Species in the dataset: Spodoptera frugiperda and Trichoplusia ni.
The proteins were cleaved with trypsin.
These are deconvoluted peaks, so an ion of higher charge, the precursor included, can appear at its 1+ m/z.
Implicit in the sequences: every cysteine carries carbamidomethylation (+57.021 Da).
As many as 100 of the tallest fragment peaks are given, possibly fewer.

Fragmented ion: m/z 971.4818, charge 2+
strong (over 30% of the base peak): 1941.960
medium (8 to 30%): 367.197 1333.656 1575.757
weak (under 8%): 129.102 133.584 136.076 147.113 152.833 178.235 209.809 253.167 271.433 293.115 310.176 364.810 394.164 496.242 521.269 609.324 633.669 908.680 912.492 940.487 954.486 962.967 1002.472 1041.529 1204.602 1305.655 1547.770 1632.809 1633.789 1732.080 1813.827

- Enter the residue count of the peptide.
  Number of residues: 16.

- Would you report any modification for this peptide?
  No modifications to list.

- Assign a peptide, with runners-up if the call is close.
  LRAENENLTYELEGYK, firm

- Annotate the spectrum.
  precursor: 1941.960
b13: 1575.757
y3: 367.197
b11: 1333.656
y1: 147.113
immonium Y: 136.076
b10: 1204.602
precursor-NH3(2+): 962.967
y1-H2O: 129.102
b8: 940.487
y2: 310.176
b9: 1041.529
b14: 1632.809
a13: 1547.770
a8: 912.492
y5: 609.324
y4: 496.242
y8: 1002.472
b2-NH3: 253.167
b9(2+): 521.269